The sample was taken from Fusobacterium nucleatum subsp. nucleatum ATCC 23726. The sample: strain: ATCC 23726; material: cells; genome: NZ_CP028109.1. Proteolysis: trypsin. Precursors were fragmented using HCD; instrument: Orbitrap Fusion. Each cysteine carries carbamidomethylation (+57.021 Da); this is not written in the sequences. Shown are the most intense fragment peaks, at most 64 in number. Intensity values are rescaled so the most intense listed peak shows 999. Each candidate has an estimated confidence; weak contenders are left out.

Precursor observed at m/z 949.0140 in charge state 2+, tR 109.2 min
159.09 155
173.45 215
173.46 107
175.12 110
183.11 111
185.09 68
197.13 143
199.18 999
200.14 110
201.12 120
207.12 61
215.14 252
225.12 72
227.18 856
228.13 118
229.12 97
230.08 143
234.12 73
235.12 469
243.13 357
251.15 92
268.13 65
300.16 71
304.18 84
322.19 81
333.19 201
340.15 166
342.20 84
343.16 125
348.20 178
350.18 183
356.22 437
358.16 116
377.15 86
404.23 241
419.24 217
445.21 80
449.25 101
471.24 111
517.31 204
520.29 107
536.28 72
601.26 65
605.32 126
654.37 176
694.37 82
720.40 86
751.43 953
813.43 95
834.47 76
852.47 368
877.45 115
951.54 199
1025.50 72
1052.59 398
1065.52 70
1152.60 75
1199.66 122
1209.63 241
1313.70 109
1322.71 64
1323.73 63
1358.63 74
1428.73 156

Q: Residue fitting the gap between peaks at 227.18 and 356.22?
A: The gap equals 129.04 and corresponds to glutamate (E), which has a residue mass of 129.04.

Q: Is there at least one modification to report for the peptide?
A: None.

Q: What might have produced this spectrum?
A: LLELDNFTVTPHLAWK (almost certain)

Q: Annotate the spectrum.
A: 159.09 -> immonium W | 183.11 -> int(TV-H2O) | 199.18 -> a2 | 201.12 -> int(TV) | 207.12 -> int(PH-CO) | 215.14 -> int(LE-CO) | 225.12 -> int(LE-H2O) | 227.18 -> b2 | 229.12 -> int(LD) | 230.08 -> int(DN) | 235.12 -> int(PH) | 243.13 -> int(LE) | 251.15 -> int(HL) | 322.19 -> int(HLA) | 333.19 -> y2 | 340.15 -> int(ELD-H2O) | 343.16 -> int(LDN) | 348.20 -> int(PHL) | 356.22 -> b3 | 358.16 -> int(ELD) | 377.15 -> int(DNF) | 404.23 -> y3 | 419.24 -> int(PHLA) | 449.25 -> int(TPHL) | 471.24 -> int(LELD) | 517.31 -> y4 | 605.32 -> int(PHLAW) | 654.37 -> y5 | 751.43 -> y6 | 834.47 -> y7-H2O | 852.47 -> y7 | 951.54 -> y8 | 1052.59 -> y9 | 1199.66 -> y10 | 1313.70 -> y11 | 1428.73 -> y12

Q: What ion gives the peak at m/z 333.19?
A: That's y2 at m/z 333.19, in other words the last 2 residues (WK), charge 1+.

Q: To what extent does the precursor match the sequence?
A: Against the calculated m/z of 949.0145, the error is -0.6 ppm.